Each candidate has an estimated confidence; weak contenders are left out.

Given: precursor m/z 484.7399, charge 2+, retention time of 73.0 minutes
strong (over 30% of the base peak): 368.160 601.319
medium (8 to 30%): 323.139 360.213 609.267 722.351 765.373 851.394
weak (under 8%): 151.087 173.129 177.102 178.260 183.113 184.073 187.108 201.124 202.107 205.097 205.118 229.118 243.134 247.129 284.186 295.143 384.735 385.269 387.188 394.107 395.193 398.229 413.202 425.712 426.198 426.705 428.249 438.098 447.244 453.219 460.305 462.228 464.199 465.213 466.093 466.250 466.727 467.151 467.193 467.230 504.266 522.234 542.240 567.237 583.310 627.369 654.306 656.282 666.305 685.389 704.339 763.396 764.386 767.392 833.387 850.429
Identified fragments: 601.319 is y6+, 368.160 is b3+, 851.394 is b8+, 609.267 is b6+, 722.351 is b7+, 360.213 is y3+, 229.118 is y2-H2O+, 504.266 is y5+, 465.213 is b4+, 764.386 is y7+, 387.188 is internal GSIE, 583.310 is y6-H2O+, 247.129 is y2+, 173.129 is internal SI-CO, 177.102 is a2+, 704.339 is b7-H2O+, 183.113 is internal SI-H2O, 243.134 is internal IE, 201.124 is internal SI, 833.387 is b8-H2O+, 447.244 is y4+, 522.234 is b5+, 205.097 is b2+
Best match: GFYPGSIEV (prob. 0.99)
Mods: none
Formula: C46H65N9O14
Monoisotopic mass: 967.4651 Da
Error: +0.2 ppm
Share of listed intensity explained: 63%
Bonds covered: 7 of 8
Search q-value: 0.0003
Observed mass: 967.465 Da
Stretches of unproven order: G1-F2

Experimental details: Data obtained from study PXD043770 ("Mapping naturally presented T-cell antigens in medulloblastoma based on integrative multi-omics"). Sampled organism(s): Homo sapiens. The peptides went into the measurement without being digested by a protease. The instrument was Orbitrap Fusion Lumos, and the fragmentation method was CID.